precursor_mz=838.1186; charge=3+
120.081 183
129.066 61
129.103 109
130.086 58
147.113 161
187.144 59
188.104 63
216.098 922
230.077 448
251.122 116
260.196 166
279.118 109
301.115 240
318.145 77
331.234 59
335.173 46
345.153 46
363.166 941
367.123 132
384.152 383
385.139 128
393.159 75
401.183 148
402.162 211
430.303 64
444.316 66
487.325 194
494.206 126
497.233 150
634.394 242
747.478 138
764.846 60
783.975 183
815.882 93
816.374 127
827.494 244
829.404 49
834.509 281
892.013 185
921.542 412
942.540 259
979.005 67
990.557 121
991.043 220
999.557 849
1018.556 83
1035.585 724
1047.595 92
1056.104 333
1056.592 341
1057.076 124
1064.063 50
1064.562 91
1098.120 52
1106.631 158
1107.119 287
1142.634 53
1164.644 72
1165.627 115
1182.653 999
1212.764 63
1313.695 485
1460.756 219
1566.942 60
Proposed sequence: DNATINTESPAWAIDRLSILALK (confidence 0.99)
Modifications: none | Elemental formula: C111H182N30O36 | Monoisotopic mass: 2511.3333 Da | Precursor error: +0.3 ppm | Bond coverage: 13 of 22 | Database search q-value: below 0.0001 | Protein match: DUF4254 domain-containing protein (Celly_1367, F0RHF2) | Protein positions: 103-125 | Protein's organism: Cellulophaga lytica | Measured neutral mass: 2511.334 Da | Residues whose order the peaks leave open: D1-N2, P10-W12, A13-I19
Marked peaks: y1 = 147.11; y2 = 260.20; y3 = 331.23; y4 = 444.32; y11 = 1212.76; y14 = 1566.94; y14++ = 783.98; y15++ = 827.49; y16++ = 892.01; y17++ = 942.54; y18++ = 999.56; y19++ = 1056.10; y20++ = 1106.63; b2 = 230.08; b3 = 301.12; b4 = 402.16; y1-H2O = 129.10; y1-NH3 = 130.09; y18-H2O++ = 990.56; y18-NH3++ = 991.04; y19-NH3++ = 1047.60; y20-NH3++ = 1098.12; b4-H2O = 384.15; b4-NH3 = 385.14; b5-H2O = 497.23

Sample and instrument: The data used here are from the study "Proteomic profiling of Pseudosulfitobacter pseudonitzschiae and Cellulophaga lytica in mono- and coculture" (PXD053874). The study's record names Cellulophaga lytica and Pseudosulfitobacter pseudonitzschiae. Recorded for this sample: material: cells from agar colonies; medium: RMAR agar (1.2% agar). Digestion: trypsin. The fragmentation method was HCD, and the measurements were made on Orbitrap Exploris 480.